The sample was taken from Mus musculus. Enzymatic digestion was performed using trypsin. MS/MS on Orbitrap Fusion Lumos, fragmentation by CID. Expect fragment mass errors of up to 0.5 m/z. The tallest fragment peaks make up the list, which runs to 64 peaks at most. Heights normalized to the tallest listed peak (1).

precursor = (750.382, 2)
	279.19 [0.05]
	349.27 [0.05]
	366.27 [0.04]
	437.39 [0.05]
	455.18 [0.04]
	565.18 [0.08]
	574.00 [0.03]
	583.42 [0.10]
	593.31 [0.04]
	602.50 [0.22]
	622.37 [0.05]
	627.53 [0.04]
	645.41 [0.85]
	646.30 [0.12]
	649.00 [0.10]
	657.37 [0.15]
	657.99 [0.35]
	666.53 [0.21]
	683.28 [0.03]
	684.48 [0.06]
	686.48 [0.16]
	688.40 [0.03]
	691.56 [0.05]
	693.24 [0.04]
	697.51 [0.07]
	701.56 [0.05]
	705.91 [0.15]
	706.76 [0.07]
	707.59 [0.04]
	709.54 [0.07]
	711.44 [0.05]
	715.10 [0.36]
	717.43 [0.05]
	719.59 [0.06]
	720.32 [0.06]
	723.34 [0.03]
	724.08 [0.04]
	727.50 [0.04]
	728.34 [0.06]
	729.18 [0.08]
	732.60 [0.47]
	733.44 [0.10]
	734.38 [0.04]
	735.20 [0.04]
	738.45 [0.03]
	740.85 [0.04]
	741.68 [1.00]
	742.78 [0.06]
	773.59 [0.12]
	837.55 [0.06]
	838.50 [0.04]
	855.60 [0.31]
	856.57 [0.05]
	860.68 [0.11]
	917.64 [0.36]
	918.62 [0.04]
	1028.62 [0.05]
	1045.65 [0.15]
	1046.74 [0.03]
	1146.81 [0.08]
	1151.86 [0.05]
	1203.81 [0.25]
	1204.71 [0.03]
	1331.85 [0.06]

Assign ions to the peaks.
349.27 y3
437.39 b5-H2O
565.18 y11-H2O++
574.00 y11++
583.42 b6
602.50 y12++
622.37 b7-H2O
627.53 y6-H2O
645.41 y6
646.30 y6 M+1
666.53 y13++
705.91 y14-H2O++
709.54 b8-H2O
715.10 y14++
727.50 b8
741.68 p-H2O++
773.59 y7
837.55 b9-H2O
855.60 b9
856.57 b9 M+1
860.68 y8
917.64 y9
918.62 y9 M+1
1028.62 y10-NH3
1045.65 y10
1046.74 y10 M+1
1146.81 y11
1151.86 b12
1203.81 y12
1204.71 y12 M+1
1331.85 y13

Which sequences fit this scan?
APQGTQGSKPAQSSR
Confidence: near certain, 99%
Close rivals: -

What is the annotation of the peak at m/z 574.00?
For m/z 574.00, the assignment is y11++: the last 11 residues (TQGSKPAQSSR), charge 2+.

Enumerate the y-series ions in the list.
y3, y6, y7, y8, y9, y10, y11, y12, y13 and y14.